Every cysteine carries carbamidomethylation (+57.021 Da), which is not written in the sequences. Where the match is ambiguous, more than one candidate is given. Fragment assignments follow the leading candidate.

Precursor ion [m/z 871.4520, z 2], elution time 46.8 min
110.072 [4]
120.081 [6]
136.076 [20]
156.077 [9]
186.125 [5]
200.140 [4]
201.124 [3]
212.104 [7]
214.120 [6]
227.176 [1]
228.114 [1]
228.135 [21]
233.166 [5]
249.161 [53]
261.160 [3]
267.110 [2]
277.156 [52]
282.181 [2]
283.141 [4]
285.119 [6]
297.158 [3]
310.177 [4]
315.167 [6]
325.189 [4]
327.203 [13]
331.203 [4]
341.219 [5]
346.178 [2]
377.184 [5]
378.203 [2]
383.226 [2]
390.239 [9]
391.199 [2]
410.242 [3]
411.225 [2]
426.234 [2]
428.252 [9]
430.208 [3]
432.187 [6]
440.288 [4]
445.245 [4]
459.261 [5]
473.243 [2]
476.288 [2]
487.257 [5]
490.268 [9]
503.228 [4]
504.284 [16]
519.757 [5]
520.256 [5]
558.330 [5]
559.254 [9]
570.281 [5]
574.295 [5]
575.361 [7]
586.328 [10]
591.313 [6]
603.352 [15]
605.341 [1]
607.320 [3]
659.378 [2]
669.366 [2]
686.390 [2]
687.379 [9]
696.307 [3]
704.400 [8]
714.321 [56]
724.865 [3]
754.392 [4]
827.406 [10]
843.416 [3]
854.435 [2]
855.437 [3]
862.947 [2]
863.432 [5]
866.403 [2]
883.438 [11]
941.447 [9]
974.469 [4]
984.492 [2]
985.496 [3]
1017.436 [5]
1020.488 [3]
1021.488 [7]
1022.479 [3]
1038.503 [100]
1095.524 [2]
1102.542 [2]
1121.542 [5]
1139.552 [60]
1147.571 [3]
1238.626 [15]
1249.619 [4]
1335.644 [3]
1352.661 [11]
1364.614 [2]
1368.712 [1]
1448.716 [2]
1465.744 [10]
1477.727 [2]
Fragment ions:
  156.08 y1 +H
  285.12 y2 +E
  432.19 y3 +F
  503.23 y4 +A
  714.32 y6 +PN
  827.41 y7 +L
  941.45 y8 +N
  1038.50 y9 +P
  519.76 y9++
  1139.55 y10 +T
  570.28 y10++
  1238.63 y11 +V
  1352.66 y12 +N
  1465.74 y13 +L
  277.16 b2 +YI
  390.24 b3 +L
  504.28 b4 +N
  603.35 b5 +V
  704.40 b6 +T
  267.11 y2-H2O
  696.31 y6-H2O
  1020.49 y9-H2O
  1021.49 y9-NH3
  1121.54 y10-H2O
  1335.64 y12-NH3
  1448.72 y13-NH3
  724.87 y13-NH3++
  487.26 b4-NH3
  586.33 b5-NH3
  686.39 b6-H2O
  687.38 b6-NH3
  249.16 a2
  476.29 a4
  575.36 a5
  862.95 p-NH3++
  186.13 internal NV-CO
  200.14 internal LN-CO
  201.12 internal VT
  212.10 internal PN
  214.12 internal NV
  227.18 internal IL
  228.14 internal LN
  283.14 internal PNA
  297.16 internal NVT-H2O
  315.17 internal NVT
  325.19 internal PNL
  327.20 internal LNV
  341.22 internal ILN
  426.23 internal TPNL
  428.25 internal LNVT
  430.21 internal PNAF
  440.29 internal ILNV
  559.25 internal PNAFE
  607.32 internal PNLPNA
  110.07 immonium H
  120.08 immonium F
  136.08 immonium Y
  520.26 y9++ isotope
Candidate: YILNVTPNLPNAFEH
Estimated probability: 99%
PTMs: none
Elemental formula: C81H120N20O23
Theoretical neutral mass: 1740.8835 Da
Bonds covered: 12 of 14
Organism: Homo sapiens
Precursor neutral mass: 1740.889 Da

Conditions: The sample was taken from Homo sapiens. The technique used to fragment the peptides was HCD.